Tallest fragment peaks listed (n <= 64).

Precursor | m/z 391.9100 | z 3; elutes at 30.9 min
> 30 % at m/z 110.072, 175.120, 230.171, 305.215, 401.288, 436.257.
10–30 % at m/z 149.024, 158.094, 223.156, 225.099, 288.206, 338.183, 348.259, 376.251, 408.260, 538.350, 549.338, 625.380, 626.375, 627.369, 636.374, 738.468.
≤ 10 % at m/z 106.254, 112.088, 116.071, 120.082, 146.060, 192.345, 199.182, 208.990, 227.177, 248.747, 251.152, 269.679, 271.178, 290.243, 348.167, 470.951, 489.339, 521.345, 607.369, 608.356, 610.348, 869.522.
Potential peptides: {"(+304.21)-MISHIIR": 0.99}
PTMs: a TMTpro tag on the N-terminus
Precursor mass error: +4.9 ppm
Matched intensity: 73%
Bonds covered: 6 of 6
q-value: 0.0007
Neutral mass: 1172.708 Da
Labelled peaks:
175.120 y1
288.206 y2
401.288 y3
538.350 y4
269.679 y4(2+)
625.380 y5
738.468 y6
436.257 b1
549.338 b2
636.374 b3
158.094 y1-NH3
271.178 y2-NH3
607.369 y5-H2O
608.356 y5-NH3
408.260 a1
521.345 a2
199.182 internal-II-CO
223.156 internal-HI-CO
225.099 internal-SH
227.177 internal-II
251.152 internal-HI
338.183 internal-ISH
110.072 Imm-H
112.088 Imm-R-NH3
305.215 tag ion

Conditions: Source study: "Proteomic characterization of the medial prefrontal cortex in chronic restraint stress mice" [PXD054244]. The sample is from Mus musculus. Conditions of this sample: material: medial prefrontal cortex. Digestion was done with trypsin. The instrument was Orbitrap Fusion Lumos.